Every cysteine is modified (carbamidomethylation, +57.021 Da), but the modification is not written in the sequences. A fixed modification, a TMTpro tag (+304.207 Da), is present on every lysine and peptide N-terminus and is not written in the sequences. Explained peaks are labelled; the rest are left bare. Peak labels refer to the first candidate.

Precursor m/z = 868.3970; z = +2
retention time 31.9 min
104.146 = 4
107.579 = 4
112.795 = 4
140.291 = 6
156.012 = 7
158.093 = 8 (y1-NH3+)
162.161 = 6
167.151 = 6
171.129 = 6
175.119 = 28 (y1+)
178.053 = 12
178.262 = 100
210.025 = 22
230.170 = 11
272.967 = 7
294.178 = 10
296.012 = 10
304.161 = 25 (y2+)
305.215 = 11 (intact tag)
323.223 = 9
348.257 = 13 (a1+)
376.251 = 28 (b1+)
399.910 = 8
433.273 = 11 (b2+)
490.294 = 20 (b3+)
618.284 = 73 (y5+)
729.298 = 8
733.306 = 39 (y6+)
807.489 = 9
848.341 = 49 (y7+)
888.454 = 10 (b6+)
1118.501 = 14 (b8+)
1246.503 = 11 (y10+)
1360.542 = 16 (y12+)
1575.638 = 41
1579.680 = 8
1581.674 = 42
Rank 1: AGGPWDDDNAEER
Estimated confidence: 0.99
PTMs: only the fixed ones; Chemical formula: C66[13C]7H107N19[15N]2O28; Calculated mass: 1734.7770 Da; Precursor mass error: +1.4 ppm; Matched intensity: 51%; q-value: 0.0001; Measured neutral mass: 1734.779 Da; Order taken from the database: P4-D6, N9-E11

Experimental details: Taxonomy: Mus musculus. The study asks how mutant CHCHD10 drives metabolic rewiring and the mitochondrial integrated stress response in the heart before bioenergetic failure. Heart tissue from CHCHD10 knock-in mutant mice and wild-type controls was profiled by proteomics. Experimental condition: material: heart. Proteins were cut into peptides with trypsin. The instrument in this experiment was Orbitrap Fusion Lumos; ions were fragmented by HCD.